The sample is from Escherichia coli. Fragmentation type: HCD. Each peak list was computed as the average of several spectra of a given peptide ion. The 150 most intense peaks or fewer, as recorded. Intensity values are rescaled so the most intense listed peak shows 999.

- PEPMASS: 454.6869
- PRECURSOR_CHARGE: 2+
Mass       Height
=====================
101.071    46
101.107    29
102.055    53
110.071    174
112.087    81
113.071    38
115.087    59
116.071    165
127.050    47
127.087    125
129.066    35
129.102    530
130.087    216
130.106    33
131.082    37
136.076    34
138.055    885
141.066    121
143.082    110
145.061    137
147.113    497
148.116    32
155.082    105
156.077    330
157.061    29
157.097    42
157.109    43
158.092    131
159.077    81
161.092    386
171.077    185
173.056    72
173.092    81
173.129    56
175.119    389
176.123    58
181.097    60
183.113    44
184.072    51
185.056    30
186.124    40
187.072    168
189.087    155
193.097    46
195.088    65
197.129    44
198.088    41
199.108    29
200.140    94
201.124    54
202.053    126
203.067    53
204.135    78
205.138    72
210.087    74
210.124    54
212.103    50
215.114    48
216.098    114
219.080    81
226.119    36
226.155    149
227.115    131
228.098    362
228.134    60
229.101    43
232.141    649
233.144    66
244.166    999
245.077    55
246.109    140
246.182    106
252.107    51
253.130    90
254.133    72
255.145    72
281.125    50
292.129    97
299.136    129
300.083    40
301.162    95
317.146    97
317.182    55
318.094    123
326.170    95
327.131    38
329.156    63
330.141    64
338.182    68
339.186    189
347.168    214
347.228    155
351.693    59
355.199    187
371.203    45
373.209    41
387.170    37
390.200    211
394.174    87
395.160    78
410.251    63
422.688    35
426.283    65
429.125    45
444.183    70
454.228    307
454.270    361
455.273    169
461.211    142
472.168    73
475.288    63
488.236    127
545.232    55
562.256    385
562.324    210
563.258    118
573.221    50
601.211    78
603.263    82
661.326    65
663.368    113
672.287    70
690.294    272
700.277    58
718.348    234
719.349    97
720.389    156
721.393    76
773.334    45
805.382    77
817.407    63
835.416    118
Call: AM(ox)SDDEPK (99%)
Mods: oxidation on M2 | Calculated monoisotopic mass: 907.3593 Da | Bond coverage: 6 of 7
Explained peaks: y1 at 147.113, y2 at 244.166, y3 at 373.209, y4 at 488.236, y5 at 603.263, y6 at 690.294, b2 at 219.080, y1-18 at 129.102, y1-17 at 130.087, y2-18 at 226.155, y3-18 at 355.199, y6-18 at 672.287, y7-64 at 773.334, b2-64 at 155.082, b5-64 at 472.168, b6-64 at 601.211, p-64^2 at 422.688, immonium K at 101.107, immonium E at 102.055, y1-18+i at 130.106, y1+i at 148.116